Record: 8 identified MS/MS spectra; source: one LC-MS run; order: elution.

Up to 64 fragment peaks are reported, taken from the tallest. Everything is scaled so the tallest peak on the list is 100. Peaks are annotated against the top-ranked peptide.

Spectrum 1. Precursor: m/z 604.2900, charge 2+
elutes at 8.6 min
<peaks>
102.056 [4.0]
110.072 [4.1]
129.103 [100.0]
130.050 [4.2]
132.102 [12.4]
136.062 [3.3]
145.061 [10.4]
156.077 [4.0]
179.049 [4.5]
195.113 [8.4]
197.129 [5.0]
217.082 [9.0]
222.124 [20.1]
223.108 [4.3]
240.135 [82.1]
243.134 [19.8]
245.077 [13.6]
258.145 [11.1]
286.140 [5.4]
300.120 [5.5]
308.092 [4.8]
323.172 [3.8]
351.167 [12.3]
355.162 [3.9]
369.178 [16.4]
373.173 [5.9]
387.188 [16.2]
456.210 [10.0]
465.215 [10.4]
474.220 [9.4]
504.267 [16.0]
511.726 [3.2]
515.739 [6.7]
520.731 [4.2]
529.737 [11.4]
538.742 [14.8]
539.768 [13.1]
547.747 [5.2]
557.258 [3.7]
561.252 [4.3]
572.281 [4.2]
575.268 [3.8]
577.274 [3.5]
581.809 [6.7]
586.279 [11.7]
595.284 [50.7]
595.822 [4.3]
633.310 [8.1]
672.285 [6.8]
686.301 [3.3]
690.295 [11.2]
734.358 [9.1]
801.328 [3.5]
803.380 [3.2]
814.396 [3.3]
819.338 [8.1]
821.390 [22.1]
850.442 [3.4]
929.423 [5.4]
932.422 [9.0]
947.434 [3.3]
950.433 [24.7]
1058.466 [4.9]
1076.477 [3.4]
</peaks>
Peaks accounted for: 132.102 (y1 +L), 504.267 (y4 +KDE), 633.310 (y5 +E), 734.358 (y6 +T), 821.390 (y7 +S), 950.433 (y8 +E), 539.768 (y9²⁺ +K), 258.145 (b2 +EK), 387.188 (b3 +E), 474.220 (b4 +S), 575.268 (b5 +T), 947.434 (b8 +EKD), 1076.477 (b9 +E), 538.742 (b9²⁺), 243.134 (y2-H2O), 803.380 (y7-H2O), 932.422 (y8-H2O), 240.135 (b2-H2O), 369.178 (b3-H2O), 456.210 (b4-H2O), 557.258 (b5-H2O), 686.301 (b6-H2O), 814.396 (b7-H2O), 929.423 (b8-H2O), 465.215 (b8-H2O²⁺), 1058.466 (b9-H2O), 529.737 (b9-H2O²⁺), 102.056 (a1), 595.284 (parent-H2O²⁺), 217.082 (ES internal), 245.077 (DE internal), 355.162 (EKD-H2O internal), 373.173 (EKD internal)
First choice: EKESTEKDEL - firm
PTMs: none
Molecular formula: C49H82N12O23
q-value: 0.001
Protein match: Endoplasmin (Hsp90b1, P08113)
Species: Mus musculus
Order taken from the database: K7-D8

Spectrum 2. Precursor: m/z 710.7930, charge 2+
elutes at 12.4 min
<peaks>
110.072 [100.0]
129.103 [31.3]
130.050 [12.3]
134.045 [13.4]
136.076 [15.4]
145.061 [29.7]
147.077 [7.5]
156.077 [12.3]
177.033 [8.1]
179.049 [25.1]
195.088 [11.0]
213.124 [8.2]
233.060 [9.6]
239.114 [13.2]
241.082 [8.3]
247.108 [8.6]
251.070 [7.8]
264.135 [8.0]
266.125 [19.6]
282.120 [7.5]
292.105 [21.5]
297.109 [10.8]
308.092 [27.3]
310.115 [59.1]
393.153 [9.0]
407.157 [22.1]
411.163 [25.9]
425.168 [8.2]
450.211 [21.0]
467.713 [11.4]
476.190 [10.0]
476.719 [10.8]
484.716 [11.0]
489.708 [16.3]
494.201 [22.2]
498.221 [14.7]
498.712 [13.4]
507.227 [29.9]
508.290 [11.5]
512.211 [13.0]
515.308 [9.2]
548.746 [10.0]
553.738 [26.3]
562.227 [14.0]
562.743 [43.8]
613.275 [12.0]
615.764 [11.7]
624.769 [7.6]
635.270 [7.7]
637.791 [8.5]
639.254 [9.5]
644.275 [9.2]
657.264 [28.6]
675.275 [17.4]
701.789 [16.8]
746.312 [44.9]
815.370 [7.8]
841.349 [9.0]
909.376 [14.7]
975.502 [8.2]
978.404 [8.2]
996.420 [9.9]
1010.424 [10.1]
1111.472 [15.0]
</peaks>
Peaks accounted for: 134.045 (y1 +D), 297.109 (y2 +Y), 425.168 (y3 +Q), 562.227 (y4 +H), 746.312 (y6 +PS), 909.376 (y7 +Y), 1010.424 (y8 +T), 1111.472 (y9 +T), 624.769 (y10²⁺ +H), 310.115 (b3 +DGH), 411.163 (b4 +T), 512.211 (b5 +T), 675.275 (b6 +Y), 996.420 (b9 +PSH), 498.712 (b9²⁺), 562.743 (b10²⁺ +Q), 644.275 (b11²⁺ +Y), 407.157 (y3-H2O), 615.764 (y10-H2O²⁺), 292.105 (b3-H2O), 393.153 (b4-H2O), 494.201 (b5-H2O), 657.264 (b6-H2O), 841.349 (b8-H2O), 978.404 (b9-H2O), 489.708 (b9-H2O²⁺), 553.738 (b10-H2O²⁺), 635.270 (b11-H2O²⁺), 145.061 (a2), 282.120 (a3), 701.789 (parent-H2O²⁺), 195.088 (GH internal), 239.114 (HT internal), 266.125 (HQ internal), 450.211 (PSHQ internal), 613.275 (PSHQY internal), 110.072 (immonium H), 136.076 (immonium Y)
First choice: DGHTTYPSHQYD - firm
PTMs: none
Molecular formula: C61H81N17O23
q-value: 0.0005
Protein match: Flavin reductase (NADPH) (Blvrb, Q923D2)
Species: Mus musculus
Order taken from the database: D1-G2, P7-S8

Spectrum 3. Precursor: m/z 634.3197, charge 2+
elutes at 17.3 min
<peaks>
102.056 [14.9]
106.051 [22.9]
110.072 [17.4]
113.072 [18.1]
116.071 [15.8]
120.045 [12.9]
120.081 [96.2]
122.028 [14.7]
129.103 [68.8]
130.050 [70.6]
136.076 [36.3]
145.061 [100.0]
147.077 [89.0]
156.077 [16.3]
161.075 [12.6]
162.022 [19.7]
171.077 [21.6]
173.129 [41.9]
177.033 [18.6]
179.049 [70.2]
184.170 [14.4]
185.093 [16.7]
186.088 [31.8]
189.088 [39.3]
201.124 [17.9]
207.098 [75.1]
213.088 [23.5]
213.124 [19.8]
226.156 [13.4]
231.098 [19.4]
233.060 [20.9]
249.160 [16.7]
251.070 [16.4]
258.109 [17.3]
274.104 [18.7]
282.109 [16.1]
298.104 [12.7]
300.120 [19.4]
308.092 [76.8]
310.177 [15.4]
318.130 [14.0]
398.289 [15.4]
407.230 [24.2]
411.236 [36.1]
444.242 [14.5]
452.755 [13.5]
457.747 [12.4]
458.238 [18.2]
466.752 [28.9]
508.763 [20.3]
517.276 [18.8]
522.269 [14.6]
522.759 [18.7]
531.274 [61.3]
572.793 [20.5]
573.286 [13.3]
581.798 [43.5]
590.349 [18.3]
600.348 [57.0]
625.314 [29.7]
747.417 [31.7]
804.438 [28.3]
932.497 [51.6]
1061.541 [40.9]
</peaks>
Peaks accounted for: 106.051 (y1 +S), 207.098 (y2 +T), 398.289 (b3 +RKL), 600.348 (b5 +SD), 747.417 (b6 +F), 804.438 (b7 +G), 932.497 (b8 +Q), 466.752 (b8²⁺), 1061.541 (b9 +E), 531.274 (b9²⁺), 581.798 (b10²⁺ +T), 189.088 (y2-H2O), 318.130 (y3-H2O), 457.747 (b8-H2O²⁺), 458.238 (b8-NH3²⁺), 522.269 (b9-H2O²⁺), 522.759 (b9-NH3²⁺), 572.793 (b10-H2O²⁺), 573.286 (b10-NH3²⁺), 625.314 (parent-H2O²⁺), 102.056 (immonium E), 120.081 (immonium F)
First choice: RKLSDFGQETS - firm
PTMs: none
Molecular formula: C53H86N16O20
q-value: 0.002
Protein match: Phenylalanine-4-hydroxylase (Pah, P16331)
Species: Mus musculus
Order taken from the database: R1-L3, S4-D5

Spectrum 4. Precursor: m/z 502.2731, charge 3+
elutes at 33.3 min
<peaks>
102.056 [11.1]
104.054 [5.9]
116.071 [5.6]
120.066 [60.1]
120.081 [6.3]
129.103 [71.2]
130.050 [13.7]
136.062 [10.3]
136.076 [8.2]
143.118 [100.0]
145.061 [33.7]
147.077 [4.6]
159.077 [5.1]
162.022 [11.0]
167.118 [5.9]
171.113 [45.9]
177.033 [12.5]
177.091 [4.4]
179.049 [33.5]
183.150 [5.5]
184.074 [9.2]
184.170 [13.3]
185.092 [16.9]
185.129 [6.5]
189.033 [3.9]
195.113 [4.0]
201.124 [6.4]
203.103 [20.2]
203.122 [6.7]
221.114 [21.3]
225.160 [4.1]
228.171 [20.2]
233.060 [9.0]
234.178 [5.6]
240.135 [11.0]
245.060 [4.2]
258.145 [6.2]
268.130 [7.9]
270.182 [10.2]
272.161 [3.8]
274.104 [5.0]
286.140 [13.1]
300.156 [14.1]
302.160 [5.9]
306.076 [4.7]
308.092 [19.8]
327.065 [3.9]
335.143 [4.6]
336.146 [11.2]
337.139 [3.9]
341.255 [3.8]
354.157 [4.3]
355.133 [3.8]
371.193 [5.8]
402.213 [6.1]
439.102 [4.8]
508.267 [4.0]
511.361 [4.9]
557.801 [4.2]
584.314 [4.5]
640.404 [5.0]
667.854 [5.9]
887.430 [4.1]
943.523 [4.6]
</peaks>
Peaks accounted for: 120.066 (y1 +T), 221.114 (y2 +T), 667.854 (y12²⁺), 171.113 (b2 +AV), 270.182 (b3 +V), 511.361 (b5 +KL), 640.404 (b6 +E), 102.056 (y1-H2O), 203.103 (y2-H2O), 584.314 (b11-H2O²⁺), 143.118 (a2), 300.156 (LEG internal), 341.255 (VKL internal), 104.054 (immonium M)
First choice: AVVKLEGDNKMVTT - good
PTMs: none
Molecular formula: C64H113N17O22S
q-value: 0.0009
Protein match: Fatty acid-binding protein, liver (Fabp1, P12710)
Species: Mus musculus
Order taken from the database: A1-V2, K4-L5, G7-V12

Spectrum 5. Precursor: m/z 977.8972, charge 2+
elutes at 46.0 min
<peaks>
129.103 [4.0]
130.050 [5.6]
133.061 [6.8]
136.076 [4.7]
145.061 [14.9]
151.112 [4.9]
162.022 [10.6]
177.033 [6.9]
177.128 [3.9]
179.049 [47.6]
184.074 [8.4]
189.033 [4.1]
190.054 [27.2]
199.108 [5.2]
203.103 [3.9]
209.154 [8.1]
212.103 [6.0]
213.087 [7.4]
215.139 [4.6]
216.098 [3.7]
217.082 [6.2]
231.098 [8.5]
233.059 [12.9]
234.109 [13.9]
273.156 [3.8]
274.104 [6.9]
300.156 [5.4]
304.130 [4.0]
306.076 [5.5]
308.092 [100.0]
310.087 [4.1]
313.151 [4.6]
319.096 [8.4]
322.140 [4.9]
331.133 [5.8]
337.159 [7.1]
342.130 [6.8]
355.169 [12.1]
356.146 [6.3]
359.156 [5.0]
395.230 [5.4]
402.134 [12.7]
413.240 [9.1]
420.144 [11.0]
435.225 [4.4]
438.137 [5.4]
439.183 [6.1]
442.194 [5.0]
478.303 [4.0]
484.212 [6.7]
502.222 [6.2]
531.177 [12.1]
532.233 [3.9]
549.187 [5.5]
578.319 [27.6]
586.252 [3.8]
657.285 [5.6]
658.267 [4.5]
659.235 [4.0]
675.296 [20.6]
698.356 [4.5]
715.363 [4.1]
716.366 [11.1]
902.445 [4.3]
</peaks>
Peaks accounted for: 133.061 (y1 +N), 234.109 (y2 +T), 675.296 (y6), 190.054 (b1 +[+42.0106]-M[+15.9949]), 319.096 (b2 +E), 420.144 (b3 +T), 549.187 (b4 +E), 216.098 (y2-H2O), 217.082 (y2-NH3), 657.285 (y6-H2O), 658.267 (y6-NH3), 356.146 (b3-CH4SO), 402.134 (b3-H2O), 531.177 (b4-H2O), 659.235 (b5-H2O), 313.151 (PNT internal), 359.156 (TEQ internal), 442.194 (PNTE internal)
First choice: [+42.0106]-M[+15.9949]ETEQPEETFPNTETN - good
PTMs: acetylation on the N-terminus and oxidation on M1
Molecular formula: C80H119N19O36S
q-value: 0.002
Protein match: Heterogeneous nuclear ribonucleoprotein K (Hnrnpk, P61979)
Species: Mus musculus
Order taken from the database: Q5-F10, P11-E14

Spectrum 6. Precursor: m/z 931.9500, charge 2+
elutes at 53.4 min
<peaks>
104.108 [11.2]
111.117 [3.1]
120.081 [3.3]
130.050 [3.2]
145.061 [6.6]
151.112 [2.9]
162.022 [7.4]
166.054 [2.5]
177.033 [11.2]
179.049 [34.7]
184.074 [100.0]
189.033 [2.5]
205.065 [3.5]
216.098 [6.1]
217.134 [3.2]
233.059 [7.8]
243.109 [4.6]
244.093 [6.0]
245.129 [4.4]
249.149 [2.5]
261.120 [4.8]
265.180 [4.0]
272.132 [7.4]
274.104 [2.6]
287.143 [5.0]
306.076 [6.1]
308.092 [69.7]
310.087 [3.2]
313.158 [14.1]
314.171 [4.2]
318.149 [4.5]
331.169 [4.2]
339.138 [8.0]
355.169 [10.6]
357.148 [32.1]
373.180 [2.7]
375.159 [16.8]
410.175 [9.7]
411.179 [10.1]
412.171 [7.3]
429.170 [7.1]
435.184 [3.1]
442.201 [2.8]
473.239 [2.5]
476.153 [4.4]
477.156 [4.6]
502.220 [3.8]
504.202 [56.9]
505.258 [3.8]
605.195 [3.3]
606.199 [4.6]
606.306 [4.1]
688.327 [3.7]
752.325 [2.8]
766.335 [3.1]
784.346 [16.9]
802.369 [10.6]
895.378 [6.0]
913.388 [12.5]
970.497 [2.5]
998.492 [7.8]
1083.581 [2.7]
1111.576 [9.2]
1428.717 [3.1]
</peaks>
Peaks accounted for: 261.120 (y2 +QN), 435.184 (y4 +SS), 752.325 (y7 +M[+15.9949]GL), 130.050 (b1 +[+42.0106]-S), 688.327 (b6), 802.369 (b7 +N), 998.492 (b9 +PV), 1111.576 (b10 +I), 1428.717 (b13 +M[+15.9949]GL), 243.109 (y2-H2O), 244.093 (y2-NH3), 970.497 (a9), 1083.581 (a10)
First choice: [+42.0106]-STARTENPVIM[+15.9949]GLSSQN - good
PTMs: acetylation on the N-terminus and oxidation on M11
Molecular formula: C75H127N23O30S
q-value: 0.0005
Protein match: Probable ATP-dependent RNA helicase DDX6 (Ddx6, P54823)
Species: Mus musculus
Order taken from the database: T2-E6, P8-V9, M11-L13, Q16-N17

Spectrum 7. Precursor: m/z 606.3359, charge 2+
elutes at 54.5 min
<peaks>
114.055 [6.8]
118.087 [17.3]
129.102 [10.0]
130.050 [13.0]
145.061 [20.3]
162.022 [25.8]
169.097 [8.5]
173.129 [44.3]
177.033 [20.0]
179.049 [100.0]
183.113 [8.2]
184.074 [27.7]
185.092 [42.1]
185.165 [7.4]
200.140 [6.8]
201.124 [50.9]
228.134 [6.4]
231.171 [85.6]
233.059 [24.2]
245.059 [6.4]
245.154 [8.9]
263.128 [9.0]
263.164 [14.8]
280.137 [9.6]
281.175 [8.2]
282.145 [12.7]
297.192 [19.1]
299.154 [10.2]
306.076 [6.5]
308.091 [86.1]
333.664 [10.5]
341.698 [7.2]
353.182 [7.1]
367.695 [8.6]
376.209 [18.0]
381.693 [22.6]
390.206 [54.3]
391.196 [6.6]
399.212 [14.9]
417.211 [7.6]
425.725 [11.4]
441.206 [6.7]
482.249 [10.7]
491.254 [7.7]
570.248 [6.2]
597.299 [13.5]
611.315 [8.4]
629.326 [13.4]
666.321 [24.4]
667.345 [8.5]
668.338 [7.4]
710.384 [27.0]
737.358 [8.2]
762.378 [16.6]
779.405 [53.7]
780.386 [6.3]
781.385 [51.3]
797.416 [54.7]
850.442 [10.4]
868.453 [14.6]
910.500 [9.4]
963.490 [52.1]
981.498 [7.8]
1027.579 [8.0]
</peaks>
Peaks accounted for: 118.087 (y1 +V), 231.171 (y2 +L), 1027.579 (y10), 114.055 (b1 +[+42.0106]-A), 185.092 (b2 +A), 282.145 (b3 +P), 353.182 (b4 +A), 667.345 (b7 +KGE), 781.385 (b8 +N), 391.196 (b8²⁺), 981.498 (b10 +LS), 491.254 (b10²⁺), 963.490 (b10-H2O), 482.249 (b10-H2O²⁺), 297.192 (PAK internal), 597.299 (PAKGEN internal)
First choice: [+42.0106]-AAPAKGENLSLV - firm
PTMs: acetylation on the N-terminus
Molecular formula: C53H90N14O18
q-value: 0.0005
Order taken from the database: K5-E7, L9-S10

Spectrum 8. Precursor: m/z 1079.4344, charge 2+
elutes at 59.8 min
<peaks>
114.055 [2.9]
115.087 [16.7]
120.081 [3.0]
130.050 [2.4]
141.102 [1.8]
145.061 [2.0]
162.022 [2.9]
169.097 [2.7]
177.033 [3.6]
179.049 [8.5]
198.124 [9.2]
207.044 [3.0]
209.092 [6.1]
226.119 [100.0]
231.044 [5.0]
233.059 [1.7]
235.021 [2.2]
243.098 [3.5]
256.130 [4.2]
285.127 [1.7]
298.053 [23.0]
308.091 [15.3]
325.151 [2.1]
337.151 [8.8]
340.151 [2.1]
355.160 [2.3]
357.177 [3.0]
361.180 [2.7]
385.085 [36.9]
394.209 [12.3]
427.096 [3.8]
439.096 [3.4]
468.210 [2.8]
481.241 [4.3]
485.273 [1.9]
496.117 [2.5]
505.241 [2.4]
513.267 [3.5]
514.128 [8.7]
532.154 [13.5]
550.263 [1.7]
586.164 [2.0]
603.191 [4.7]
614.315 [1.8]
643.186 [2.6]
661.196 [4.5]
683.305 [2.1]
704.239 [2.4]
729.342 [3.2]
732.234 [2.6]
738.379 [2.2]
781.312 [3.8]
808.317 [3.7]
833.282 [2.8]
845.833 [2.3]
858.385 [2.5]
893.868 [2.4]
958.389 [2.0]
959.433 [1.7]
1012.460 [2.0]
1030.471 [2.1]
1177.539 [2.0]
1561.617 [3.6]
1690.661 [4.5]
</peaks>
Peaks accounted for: 427.096 (y4), 514.128 (y5 +S), 661.196 (y6 +F), 732.234 (y7 +A), 833.282 (y8 +T), 1690.661 (y17), 114.055 (b1 +[+42.0106]-A), 243.098 (b2 +E), 340.151 (b3 +P), 468.210 (b4 +Q), 496.117 (y5-H2O), 643.186 (y6-H2O), 120.081 (immonium F)
First choice: [+42.0106]-AEPQPASSGLTDETAFSCCSD - good
PTMs: acetylation on the N-terminus
Molecular formula: C87H132N22O38S2
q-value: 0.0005
Protein match: Lactoylglutathione lyase (Glo1, Q9CPU0)
Species: Mus musculus
Order taken from the database: P5-E13, C18-D21

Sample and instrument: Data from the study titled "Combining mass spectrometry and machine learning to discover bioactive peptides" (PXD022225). Sampled organism(s): Mus musculus. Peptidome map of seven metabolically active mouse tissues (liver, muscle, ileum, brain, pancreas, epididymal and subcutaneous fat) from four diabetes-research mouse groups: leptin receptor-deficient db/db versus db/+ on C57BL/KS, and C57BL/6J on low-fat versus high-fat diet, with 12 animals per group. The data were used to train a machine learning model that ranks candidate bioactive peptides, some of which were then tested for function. These are peptides measured without any protease digest. The spectra were recorded with HCD fragmentation.